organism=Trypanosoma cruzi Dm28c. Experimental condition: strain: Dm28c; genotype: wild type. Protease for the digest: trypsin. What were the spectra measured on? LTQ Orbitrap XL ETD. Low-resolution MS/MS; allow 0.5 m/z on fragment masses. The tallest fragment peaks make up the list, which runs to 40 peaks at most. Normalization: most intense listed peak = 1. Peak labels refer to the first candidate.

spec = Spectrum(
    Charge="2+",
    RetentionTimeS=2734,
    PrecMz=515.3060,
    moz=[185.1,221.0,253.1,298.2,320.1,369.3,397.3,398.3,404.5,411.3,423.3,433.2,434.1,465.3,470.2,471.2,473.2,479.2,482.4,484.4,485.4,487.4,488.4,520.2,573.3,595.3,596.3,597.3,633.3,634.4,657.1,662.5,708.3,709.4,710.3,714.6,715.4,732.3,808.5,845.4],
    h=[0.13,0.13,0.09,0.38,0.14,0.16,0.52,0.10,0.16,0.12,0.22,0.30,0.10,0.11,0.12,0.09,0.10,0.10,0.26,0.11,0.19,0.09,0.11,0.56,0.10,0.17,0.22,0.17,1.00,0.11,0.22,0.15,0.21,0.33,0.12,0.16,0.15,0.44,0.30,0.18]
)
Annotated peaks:
433.2	y4
520.2	y5 +S
633.3	y6 +L
732.3	y7 +V
845.4	y8 +L
423.3	y8^2+
185.1	b2 +AL
298.2	b3 +L
397.3	b4 +V
369.3	a4
398.3	b4 M+1
434.1	y4 M+1
634.4	y6 M+1
Best candidate: ALLVLSNSGR
Reliability: 0.99
Mods: none | Elemental formula: C44H80N14O14 | Calculated mass: 1028.5978 Da | Error: -0.4 ppm | Intensity explained: 50% | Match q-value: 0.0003 | Protein: Pyruvate kinase (TCDM_00417, V5C1M1) | Organism: Trypanosoma cruzi | Neutral mass: 1028.597 Da | Stretches of unproven order: A1-L2, N7-R10